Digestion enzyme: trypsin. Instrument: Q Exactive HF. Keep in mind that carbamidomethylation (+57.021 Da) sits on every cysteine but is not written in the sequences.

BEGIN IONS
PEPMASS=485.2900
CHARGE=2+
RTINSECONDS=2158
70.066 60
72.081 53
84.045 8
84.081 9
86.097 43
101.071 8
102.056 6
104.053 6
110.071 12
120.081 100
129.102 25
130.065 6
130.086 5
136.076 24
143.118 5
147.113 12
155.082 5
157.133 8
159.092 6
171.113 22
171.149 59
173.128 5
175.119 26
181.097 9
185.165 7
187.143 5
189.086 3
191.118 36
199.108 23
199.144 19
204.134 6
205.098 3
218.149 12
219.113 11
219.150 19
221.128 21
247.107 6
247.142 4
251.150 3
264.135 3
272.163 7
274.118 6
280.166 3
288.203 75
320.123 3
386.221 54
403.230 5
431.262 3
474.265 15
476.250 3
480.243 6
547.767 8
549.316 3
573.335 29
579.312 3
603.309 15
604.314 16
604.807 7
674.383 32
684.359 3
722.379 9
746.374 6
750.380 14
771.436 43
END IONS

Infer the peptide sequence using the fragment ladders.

At charge 2+, a precursor m/z of 485.2900 gives a neutral mass of 968.565 Da.

y series | from C-terminus | start H2O + H+ (19.018):
y1 175.119: +156.101 = R
y2 288.203: +113.084 = L/I
y3 403.230: +115.027 = D
y4 474.265: +71.035 = A
y5 573.335: +99.070 = V
y6 674.383: +101.048 = T
y7 771.436: +97.053 = P
Mass difference, last y ion to MH+: 198.14 = perhaps V + V

These singly charged ions give only part of the sequence: [198.14]PTVADLR. Mass does not tell L from I, so L stands for either.

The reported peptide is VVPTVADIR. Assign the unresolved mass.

- VV: calculated 198.137, observed 198.14
Its calculated mass is 968.565 Da, and the precursor gives 968.565.

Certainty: 99%
Fragment annotation:
288.203: y2
70.066: Imm-P
171.149: a2
386.221: y7++
72.081: Imm-V
771.436: y7
86.097: Imm-L/I
674.383: y6
573.335: y5
175.119: y1
199.108: PT internal
171.113: VA internal
199.144: b2
474.265: y4
181.097: PT-H2O internal
272.163: TVA internal
143.118: VA-CO internal
403.230: y3